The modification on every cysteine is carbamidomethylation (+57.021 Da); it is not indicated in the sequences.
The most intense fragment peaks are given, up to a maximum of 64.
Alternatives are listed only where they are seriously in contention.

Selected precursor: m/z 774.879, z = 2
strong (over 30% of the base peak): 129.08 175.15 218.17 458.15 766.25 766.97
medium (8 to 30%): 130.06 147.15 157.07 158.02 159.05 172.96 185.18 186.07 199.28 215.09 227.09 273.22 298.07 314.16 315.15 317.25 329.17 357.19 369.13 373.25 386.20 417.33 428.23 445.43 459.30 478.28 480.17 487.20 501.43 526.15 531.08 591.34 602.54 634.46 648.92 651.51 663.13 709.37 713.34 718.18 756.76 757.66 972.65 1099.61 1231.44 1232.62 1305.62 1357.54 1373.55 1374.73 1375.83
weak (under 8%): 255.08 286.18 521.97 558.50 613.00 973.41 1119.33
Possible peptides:
1. RSTLSGGQQGTWDR, 99%
PTMs: none
Formula: C63H101N23O23
Calculated monoisotopic mass: 1547.7441 Da
Intensity explained: 40%
Bond coverage: 5 of 13
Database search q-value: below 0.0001
From protein: tRNA (guanine-N(7)-)-methyltransferase (trmB, I7G1F8)
Location: 43-56
Organism: Mycolicibacterium smegmatis
Precursor neutral mass: 1547.743 Da
Stretches of unproven order: R1-S2, T3-G6, G7-Q9, T11-D13
Fragment annotation: a1 129.08, y1-H2O 157.07, y1 175.15, b2-NH3 227.09, y2-NH3 273.22, a3 317.25, b4 or b9²⁺ 458.15, b6 602.54, y5 634.46, parent-H2O²⁺ 766.25, b10 972.65, y12 1305.62, b13 1374.73, b13 iso1 1375.83

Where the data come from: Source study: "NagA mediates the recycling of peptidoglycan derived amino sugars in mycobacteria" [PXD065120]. The sample was sourced from Mycolicibacterium smegmatis. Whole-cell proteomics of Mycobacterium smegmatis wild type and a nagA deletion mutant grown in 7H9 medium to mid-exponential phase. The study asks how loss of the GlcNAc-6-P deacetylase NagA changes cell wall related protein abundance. Cleaved with trypsin. The instrument was Orbitrap Fusion. Expect fragment mass errors of up to 0.5 m/z.